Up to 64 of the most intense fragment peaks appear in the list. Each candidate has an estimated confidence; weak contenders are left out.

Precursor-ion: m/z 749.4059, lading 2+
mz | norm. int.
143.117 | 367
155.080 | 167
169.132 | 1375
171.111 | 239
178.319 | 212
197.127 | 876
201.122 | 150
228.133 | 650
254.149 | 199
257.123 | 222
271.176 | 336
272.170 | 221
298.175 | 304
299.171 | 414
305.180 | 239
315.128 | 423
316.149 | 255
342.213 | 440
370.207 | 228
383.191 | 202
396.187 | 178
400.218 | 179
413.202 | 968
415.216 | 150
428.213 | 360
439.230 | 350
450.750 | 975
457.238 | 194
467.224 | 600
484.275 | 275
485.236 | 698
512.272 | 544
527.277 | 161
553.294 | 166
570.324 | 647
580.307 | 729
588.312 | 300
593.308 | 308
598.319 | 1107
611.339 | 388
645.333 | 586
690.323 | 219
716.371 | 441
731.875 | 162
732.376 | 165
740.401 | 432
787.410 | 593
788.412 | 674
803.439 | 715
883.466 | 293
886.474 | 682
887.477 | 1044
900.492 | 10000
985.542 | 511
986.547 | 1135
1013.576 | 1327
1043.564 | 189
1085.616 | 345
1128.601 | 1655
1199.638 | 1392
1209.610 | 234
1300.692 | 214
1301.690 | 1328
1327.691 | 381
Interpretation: GIGAADLPPLSSFPR
Match confidence: confident
PTMs: none | Molecular formula: C68H108N18O20 | Precursor error: -1.0 ppm | Share of listed intensity explained: 61% | Bonds covered: 9 of 14 | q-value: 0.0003
Annotated peaks: 143.117: a2; 171.111: b2; 201.122: internal LS; 228.133: b3; 271.176: a4; 272.170: y2; 298.175: internal PLS; 299.171: b4; 315.128: internal GAAD; 342.213: a5; 370.207: b5; 450.750: y8^2; 457.238: a6; 467.224: b6-18; 485.236: b6; 570.324: a7; 580.307: b7-18; 593.308: y5; 598.319: b7; 740.401: parent-18^2; 803.439: y7; 883.466: y8-17; 900.492: y8; 1013.576: y9; 1128.601: y10; 1199.638: y11; 1327.691: y13

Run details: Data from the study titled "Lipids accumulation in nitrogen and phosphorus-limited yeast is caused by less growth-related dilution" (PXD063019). Organisms in this study: Yarrowia lipolytica and Rhodotorula toruloides. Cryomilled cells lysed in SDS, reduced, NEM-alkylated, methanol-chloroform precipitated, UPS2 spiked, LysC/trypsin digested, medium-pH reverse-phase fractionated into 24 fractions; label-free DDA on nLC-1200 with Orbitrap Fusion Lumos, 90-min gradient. Experimental condition: strain: IFO0880; material: cells; method: label-free data-dependent acquisition, Orbitrap Fusion Lumos. Digestion protease: trypsin. Fragmentation type: HCD.